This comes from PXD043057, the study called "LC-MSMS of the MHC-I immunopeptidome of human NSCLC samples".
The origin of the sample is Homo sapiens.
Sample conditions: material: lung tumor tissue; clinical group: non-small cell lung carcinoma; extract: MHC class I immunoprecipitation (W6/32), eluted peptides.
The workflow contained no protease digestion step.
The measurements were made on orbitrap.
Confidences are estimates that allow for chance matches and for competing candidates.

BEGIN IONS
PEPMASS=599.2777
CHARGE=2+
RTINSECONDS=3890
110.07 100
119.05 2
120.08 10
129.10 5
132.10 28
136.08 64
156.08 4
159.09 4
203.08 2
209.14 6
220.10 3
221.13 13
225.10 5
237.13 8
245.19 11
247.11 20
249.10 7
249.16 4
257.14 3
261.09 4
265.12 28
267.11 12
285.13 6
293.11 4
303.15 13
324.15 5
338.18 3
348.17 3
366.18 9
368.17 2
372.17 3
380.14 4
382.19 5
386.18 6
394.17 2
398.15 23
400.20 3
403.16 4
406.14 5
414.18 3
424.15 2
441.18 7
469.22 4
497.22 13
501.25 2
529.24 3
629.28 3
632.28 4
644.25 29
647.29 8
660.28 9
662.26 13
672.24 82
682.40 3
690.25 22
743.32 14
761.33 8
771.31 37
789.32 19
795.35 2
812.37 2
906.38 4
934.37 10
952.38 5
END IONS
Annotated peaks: 110.07 H immonium, 120.08 F immonium, 221.13 a2, 285.13 y2-H2O, 303.15 y2, 368.17 b3-H2O, 372.17 int(FHS), 386.18 b3, 414.18 y3-NH3, 795.35 y6-NH3, 812.37 y6
What it could be:
- TFHSFFQHF [leaning, 75%]
- none of these [doubtful, 25%]
Precursor neutral mass: 1196.541 Da
Likely also present: EYMEHVYLI [z=2] - 132.10 y1, 245.19 y2, 293.11 b2, 424.15 b3, 690.25 b5, 789.32 b6, 952.38 b7